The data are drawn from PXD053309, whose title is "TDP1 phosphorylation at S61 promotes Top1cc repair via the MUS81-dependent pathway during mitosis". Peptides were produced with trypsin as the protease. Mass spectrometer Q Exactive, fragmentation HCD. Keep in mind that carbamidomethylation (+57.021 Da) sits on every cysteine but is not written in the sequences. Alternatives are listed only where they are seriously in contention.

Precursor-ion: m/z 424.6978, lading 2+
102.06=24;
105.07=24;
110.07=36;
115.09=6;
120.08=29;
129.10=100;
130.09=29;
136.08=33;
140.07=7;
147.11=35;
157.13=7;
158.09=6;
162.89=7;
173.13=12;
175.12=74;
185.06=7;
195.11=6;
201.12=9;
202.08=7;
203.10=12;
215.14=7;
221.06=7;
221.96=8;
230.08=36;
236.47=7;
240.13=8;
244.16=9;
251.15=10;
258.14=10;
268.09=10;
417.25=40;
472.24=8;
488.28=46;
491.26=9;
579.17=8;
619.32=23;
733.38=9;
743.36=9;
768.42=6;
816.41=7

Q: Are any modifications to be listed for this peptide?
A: Yes, the peptide has deamidation on Q6.

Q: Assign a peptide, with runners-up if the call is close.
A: DNMALQ(deam)R
Certainty: 0.98

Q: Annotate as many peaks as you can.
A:
158.09 y1-NH3
175.12 y1
202.08 a2
230.08 b2
417.25 y3
488.28 y4
619.32 y5
733.38 y6